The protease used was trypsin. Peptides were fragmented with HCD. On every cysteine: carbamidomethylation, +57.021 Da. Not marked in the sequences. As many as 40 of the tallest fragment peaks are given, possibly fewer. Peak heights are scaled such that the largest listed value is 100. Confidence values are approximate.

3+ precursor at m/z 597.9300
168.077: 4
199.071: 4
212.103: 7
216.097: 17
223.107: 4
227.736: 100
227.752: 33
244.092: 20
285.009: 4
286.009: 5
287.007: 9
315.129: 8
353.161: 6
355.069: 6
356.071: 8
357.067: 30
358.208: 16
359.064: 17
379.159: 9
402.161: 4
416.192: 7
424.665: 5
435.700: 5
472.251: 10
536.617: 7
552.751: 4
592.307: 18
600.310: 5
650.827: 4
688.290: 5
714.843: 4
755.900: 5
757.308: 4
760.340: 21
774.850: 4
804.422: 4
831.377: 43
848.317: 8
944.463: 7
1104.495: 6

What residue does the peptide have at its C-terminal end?
Lysine, K.

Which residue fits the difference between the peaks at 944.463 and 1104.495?
The gap equals 160.032 and corresponds to cysteine (C) with carbamidomethylation, which has a residue mass of 160.031.

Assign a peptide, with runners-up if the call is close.
  NEASASQCIACQNPNK (confidence 0.99)

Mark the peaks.
  358.208 y3
  472.251 y4
  600.310 y5
  760.340 y6
  831.377 y7
  416.192 y7++
  944.463 y8
  1104.495 y9
  552.751 y9++
  774.850 y14++
  244.092 b2
  315.129 b3
  402.161 b4
  688.290 b7
  848.317 b8
  216.097 a2

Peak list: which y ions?
y3, y4, y5, y6, y7, y8, y9 and y14.

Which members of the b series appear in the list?
b2, b3, b4, b7 and b8.

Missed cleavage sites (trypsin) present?
No missed cleavages.

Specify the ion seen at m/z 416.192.
Ion: y7++. m/z: 416.192. Corresponds to the last 7 residues (ACQNPNK), charge 2+.